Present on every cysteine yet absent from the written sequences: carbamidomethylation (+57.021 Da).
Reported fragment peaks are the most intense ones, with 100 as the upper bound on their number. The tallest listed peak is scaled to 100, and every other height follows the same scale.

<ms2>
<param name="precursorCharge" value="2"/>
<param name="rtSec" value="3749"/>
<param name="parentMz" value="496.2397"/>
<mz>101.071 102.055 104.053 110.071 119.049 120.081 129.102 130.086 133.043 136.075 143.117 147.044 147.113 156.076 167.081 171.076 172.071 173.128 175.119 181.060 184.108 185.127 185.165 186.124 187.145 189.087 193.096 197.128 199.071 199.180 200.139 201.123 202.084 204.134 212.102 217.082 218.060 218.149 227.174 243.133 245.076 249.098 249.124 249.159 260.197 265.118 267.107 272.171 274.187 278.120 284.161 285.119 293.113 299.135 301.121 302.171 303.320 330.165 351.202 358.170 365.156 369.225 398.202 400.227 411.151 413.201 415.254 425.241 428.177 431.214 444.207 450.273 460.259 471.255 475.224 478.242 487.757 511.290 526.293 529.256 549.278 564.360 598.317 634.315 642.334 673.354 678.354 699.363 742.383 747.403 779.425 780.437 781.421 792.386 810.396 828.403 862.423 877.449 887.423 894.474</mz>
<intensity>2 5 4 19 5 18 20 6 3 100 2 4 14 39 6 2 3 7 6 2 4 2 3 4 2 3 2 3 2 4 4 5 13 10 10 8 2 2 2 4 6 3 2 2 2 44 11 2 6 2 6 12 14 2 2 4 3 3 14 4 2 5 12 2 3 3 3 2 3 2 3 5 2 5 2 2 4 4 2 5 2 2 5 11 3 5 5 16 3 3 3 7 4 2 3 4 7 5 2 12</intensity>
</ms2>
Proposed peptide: DEIYIN[Ammonia-loss]GGK
P(correct): 0.60
Runners-up: something unlisted (confidence 0.40)
Measured neutral mass: 990.465 Da
Interpreted peaks: 102.055: immonium E | 129.102: y1-H2O | 130.086: y1-NH3 | 136.075: immonium Y | 147.113: y1 | 171.076: y4-NH3++ | 186.124: y2-H2O | 204.134: y2 | 217.082: a2 | 245.076: b2 | 330.165: a3 | 358.170: y4 | 471.255: y5 | 747.403: y7

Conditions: Cleavage enzyme: trypsin. Ions fragmented via HCD.